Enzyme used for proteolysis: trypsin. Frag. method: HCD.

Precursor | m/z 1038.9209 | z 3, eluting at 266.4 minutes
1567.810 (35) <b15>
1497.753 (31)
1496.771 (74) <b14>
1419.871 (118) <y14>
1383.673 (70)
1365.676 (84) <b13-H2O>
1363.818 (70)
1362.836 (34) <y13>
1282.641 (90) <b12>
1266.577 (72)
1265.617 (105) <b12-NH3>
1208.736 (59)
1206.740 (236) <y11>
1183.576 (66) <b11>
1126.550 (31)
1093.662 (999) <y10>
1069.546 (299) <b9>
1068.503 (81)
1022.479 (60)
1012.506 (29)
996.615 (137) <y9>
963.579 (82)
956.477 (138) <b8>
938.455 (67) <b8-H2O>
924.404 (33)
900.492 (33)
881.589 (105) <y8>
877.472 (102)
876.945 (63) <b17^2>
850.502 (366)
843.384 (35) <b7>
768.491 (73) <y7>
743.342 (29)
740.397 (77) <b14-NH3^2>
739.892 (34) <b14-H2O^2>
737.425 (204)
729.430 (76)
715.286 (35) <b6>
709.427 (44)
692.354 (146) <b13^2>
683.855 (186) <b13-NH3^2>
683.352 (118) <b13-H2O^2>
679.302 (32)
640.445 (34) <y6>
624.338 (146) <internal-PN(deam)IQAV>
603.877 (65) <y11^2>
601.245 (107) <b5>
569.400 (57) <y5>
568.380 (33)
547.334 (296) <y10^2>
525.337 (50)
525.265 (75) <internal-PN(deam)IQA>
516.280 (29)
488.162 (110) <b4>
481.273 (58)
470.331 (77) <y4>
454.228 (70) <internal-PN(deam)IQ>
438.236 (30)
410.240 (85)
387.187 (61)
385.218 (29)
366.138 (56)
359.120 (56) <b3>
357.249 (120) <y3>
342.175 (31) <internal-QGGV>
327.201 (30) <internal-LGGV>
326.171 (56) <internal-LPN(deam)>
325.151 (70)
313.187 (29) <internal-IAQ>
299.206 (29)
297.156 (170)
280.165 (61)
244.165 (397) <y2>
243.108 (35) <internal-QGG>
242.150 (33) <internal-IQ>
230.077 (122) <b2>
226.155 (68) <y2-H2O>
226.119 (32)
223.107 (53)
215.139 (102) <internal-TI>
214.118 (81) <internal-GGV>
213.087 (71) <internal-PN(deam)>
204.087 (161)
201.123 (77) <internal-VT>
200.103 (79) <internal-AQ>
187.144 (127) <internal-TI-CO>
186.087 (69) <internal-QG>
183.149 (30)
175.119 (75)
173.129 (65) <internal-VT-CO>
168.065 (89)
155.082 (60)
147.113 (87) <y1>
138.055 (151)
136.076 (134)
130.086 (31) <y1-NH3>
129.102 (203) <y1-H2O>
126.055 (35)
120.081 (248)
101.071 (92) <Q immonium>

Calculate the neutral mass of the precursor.
From (m/z − 1.00728) × 3 we get 3113.741 Da.

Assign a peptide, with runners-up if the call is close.
1. NDEELNKLLGGVTIAQGGVLPN(deam)IQAVLLPK (high)

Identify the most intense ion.
The peak at m/z 1093.662 is assigned to y10, which represents the last 10 residues (PNIQAVLLPK), charge 1+.

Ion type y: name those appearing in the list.
y1, y2, y3, y4, y5, y6, y7, y8, y9, y10, y11, y13 and y14.

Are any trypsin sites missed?
It contains 1, located after K7.